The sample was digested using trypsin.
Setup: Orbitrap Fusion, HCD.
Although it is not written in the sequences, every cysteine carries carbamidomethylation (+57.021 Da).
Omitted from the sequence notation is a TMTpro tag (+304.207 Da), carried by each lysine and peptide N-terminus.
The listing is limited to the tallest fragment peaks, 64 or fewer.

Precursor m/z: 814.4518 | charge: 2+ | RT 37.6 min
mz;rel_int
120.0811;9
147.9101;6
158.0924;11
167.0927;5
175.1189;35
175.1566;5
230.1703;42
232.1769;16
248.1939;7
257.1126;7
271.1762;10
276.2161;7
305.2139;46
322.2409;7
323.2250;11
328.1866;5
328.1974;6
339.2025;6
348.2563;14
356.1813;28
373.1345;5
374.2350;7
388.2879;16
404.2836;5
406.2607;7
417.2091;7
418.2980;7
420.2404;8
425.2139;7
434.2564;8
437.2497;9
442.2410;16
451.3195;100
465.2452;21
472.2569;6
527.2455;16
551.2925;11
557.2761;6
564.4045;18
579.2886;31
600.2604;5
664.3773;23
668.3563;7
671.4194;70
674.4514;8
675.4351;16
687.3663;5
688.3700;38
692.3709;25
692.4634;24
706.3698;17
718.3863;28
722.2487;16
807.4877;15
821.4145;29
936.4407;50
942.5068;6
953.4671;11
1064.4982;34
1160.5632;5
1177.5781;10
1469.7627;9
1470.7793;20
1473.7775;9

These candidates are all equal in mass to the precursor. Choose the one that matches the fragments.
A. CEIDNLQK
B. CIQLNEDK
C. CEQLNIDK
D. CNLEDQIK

CNLEDQIK, labeled D. Matched b and y ions per candidate: 5 for A, 3 for B, 3 for C and 11 for D.

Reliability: 0.99
Identified fragments:
451.3195,y1
936.4407,b5
305.2139,tag ion
1064.4982,b6
579.2886,b2
821.4145,b4
692.3709,b3
692.4634,y3
664.3773,a3
465.2452,b1
564.4045,y2
675.4351,y3-NH3
807.4877,y4
551.2925,a2
1177.5781,b7
437.2497,a1
674.4514,y3-H2O
1160.5632,b7-NH3
373.1345,internal EDQ